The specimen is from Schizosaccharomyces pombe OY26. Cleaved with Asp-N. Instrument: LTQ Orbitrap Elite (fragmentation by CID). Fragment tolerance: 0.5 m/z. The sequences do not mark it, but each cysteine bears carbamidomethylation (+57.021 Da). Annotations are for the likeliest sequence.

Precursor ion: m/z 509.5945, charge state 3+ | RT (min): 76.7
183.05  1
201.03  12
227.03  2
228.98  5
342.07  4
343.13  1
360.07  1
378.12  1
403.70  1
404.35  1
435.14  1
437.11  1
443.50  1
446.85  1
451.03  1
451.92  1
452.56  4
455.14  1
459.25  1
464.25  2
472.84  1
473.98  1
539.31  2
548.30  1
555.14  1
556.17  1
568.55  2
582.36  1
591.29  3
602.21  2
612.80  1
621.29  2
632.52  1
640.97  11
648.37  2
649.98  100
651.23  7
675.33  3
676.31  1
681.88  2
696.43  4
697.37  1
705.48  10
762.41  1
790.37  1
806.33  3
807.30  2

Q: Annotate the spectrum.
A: 201.03 [a2], 228.98 [b2], 640.97 [y12-H2O 2+], 649.98 [y12 2+], 696.43 [b13-H2O 2+], 705.48 [b13 2+]

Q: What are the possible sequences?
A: DIGTKSLDELHEAV
Probability: 0.99

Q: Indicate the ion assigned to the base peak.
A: For m/z 649.98, the assignment is y12 2+: the last 12 residues (GTKSLDELHEAV), charge 2+.